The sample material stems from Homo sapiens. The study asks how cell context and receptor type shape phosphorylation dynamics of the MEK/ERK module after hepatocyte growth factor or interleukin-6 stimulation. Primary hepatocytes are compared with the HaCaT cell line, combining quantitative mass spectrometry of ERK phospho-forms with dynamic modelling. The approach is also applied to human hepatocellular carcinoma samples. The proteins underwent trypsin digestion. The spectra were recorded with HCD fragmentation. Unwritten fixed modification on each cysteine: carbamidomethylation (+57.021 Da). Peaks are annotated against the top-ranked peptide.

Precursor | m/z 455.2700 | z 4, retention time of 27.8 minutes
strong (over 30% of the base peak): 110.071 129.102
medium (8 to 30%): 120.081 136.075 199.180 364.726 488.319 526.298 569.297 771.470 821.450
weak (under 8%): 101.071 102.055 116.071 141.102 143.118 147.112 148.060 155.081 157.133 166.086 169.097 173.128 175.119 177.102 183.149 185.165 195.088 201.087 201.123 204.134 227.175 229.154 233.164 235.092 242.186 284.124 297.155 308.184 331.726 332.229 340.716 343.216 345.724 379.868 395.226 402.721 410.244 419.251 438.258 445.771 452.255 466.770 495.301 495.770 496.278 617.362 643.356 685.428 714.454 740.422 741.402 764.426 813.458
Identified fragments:
  147.112 y1 +K
  204.134 y2 +G
  332.229 y3 +K
  488.319 y5 +GV
  617.362 y6 +E
  764.426 y7 +F
  821.450 y8 +G
  740.422 y14++
  526.298 y15+++ +P
  242.186 b2 +LK
  129.102 y1-H2O
  297.155 int PAQ
  643.356 int PAQKAF
  101.071 Imm-Q
  102.055 Imm-E
  120.081 Imm-F
Top candidate: LKPAQKAFIGFEGVKGK (almost certain, 99%)
Modifications: none | Precursor mass error: -3.0 ppm | Matched intensity: 45% | Backbone bonds with an ion: 9 of 16 | Organism: Homo sapiens | Observed mass: 1817.051 Da